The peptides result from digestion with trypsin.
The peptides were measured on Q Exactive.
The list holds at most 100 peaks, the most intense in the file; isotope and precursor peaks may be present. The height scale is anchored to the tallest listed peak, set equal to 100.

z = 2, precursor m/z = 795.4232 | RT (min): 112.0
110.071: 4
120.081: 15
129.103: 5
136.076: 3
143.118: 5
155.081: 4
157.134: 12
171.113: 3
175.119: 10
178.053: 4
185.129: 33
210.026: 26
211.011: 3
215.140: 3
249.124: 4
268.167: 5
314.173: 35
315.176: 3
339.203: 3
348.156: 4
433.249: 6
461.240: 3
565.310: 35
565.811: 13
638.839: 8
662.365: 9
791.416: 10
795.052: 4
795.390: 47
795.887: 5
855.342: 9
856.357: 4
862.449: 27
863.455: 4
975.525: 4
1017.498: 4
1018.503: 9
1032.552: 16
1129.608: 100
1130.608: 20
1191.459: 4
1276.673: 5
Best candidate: IAEFPGIAESVVMAR, probability 99%
Precursor mass error: +2.2 ppm | Backbone bonds with an ion: 9 of 14 | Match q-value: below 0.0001 | Order not fixed by the main ion series: I1-A2, S10-A14
Peak identities:
120.081  imm(F)
143.118  int GI-CO
155.081  int PG
157.134  a2+
171.113  int GI
175.119  y1+
185.129  b2+
268.167  int PGI
314.173  b3+
315.176  b3+ isotope
339.203  int PGIA
348.156  int AEF
461.240  b4+
565.310  y11++
565.811  y11++ isotope
638.839  y12++
662.365  y6+
791.416  y7+
862.449  y8+
863.455  y8+ isotope
975.525  y9+
1032.552  y10+
1129.608  y11+
1130.608  y11+ isotope
1276.673  y12+